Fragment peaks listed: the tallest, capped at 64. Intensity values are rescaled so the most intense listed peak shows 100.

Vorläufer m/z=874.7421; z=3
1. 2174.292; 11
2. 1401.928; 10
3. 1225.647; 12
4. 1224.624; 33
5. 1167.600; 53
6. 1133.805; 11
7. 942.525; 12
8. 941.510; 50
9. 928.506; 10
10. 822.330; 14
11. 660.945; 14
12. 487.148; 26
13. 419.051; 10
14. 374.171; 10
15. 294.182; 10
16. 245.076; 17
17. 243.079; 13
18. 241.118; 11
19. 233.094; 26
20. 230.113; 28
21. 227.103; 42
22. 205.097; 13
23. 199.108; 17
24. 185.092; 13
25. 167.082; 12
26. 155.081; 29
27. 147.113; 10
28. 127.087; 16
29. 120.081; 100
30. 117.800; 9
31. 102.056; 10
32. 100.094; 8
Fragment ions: 147.113 y1 +K, 294.182 y2 +F, 941.510 y7, 1167.600 y9 +PE, 1224.624 y10 +G, 822.330 b7, 243.079 b2-H2O, 487.148 b4-H2O, 102.056 a1, 233.094 a2, 127.087 int GP-CO, 155.081 int GP, 199.108 int PE-CO, 205.097 int GF, 227.103 int PE, 241.118 int PE(+14.02), 245.076 int ED, 120.081 Imm-F
Sequences that fit:
1. EMEDLGFSDFNLGPEPE(+14.02)FFLFK (prob. 35%)
Neutral mass: 2621.204 Da

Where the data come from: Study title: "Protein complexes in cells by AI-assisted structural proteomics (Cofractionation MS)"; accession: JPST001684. The sample was sourced from Bacillus subtilis subsp. subtilis str. 168. The sample: strain: 168. Cleavage enzyme: trypsin. The mass spectrometer was Q Exactive.